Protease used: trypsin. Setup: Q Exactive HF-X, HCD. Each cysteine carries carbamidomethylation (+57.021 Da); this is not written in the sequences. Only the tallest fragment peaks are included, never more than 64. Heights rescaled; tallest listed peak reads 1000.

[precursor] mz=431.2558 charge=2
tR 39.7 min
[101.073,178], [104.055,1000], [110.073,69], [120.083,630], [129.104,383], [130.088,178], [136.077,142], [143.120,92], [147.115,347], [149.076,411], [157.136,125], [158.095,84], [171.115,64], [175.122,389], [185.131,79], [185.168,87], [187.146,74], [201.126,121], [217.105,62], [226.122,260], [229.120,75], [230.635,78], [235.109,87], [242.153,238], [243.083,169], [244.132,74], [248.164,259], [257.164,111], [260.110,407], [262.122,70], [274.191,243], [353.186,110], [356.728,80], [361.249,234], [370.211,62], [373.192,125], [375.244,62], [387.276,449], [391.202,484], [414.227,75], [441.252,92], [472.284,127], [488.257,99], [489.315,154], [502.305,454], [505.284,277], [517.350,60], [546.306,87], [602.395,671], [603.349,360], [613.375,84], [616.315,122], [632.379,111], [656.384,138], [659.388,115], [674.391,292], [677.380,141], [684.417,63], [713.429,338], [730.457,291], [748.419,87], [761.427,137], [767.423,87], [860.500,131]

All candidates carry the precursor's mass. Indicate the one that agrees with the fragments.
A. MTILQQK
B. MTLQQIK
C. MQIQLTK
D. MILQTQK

C, which is MQIQLTK. Match counts for b and y ions: 2 for A, 2 for B, 7 for C and 2 for D.

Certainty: 90%
Explained peaks: 147.115: y1, 248.164: y2, 361.249: y3, 602.395: y5, 730.457: y6, 260.110: b2, 373.192: b3, 129.104: y1-H2O, 130.088: y1-NH3, 472.284: y4-NH3, 713.429: y6-NH3, 356.728: y6-H2O²⁺, 243.083: b2-NH3, 370.211: internal QIQ, 101.073: Imm-Q, 104.055: Imm-M